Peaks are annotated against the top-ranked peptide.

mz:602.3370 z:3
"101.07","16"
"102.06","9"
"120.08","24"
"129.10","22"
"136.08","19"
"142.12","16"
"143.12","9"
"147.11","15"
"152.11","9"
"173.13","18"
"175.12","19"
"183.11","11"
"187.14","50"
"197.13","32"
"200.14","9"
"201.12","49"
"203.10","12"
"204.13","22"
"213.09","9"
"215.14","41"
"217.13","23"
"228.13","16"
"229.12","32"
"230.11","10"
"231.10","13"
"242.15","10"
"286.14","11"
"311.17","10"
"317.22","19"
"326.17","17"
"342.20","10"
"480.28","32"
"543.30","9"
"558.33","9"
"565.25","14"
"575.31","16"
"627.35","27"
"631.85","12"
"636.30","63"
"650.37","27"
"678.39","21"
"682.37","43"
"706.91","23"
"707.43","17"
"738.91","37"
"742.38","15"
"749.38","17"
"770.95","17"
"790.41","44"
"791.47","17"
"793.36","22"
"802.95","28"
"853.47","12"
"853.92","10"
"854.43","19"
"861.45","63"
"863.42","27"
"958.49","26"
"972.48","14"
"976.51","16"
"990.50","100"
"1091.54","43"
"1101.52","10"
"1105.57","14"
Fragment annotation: 175.12 (y1 +R), 575.31 (y10++), 631.85 (y11++ +L), 682.37 (y12++ +T), 738.91 (y13++ +L), 802.95 (y14++ +Q), 853.47 (y15++ +T), 201.12 (b2 +VT), 627.35 (y5-NH3), 543.30 (y10-CH4SO++), 650.37 (y12-CH4SO++), 706.91 (y13-CH4SO++), 770.95 (y14-CH4SO++), 183.11 (b2-H2O), 311.17 (b3-H2O), 173.13 (a2), 101.07 (Q immonium), 102.06 (E immonium)
Match: VTQLTLSSM[Oxidation]LAEAIRR
Confidence: fairly high, 90%
PTMs: oxidation on M9; Chemical formula: C76H137N23O25S; Mass error: +0.8 ppm; Matched intensity: 27%; Cleavages seen: 7 of 15; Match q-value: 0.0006; Protein match: Ribose-phosphate pyrophosphokinase (prs, Q9KQ22); Species: Vibrio cholerae; Neutral mass: 1803.989 Da; Order not shown by the fragments: S7-R15

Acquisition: Material from Vibrio cholerae O1 biovar El Tor str. N16961 was analysed. Cells lysed by French Press, membranes pelleted by ultracentrifugation, SDS-PAGE gel cut into 10 bands, in-gel trypsin digestion, nanoLC-MS/MS on Orbitrap Fusion Lumos, data-dependent acquisition. Conditions of this sample: strain: N16961; material: membrane fraction; fraction: gel band 10. Proteolysis was carried out with trypsin. Acquisition instrument: Orbitrap Fusion Lumos.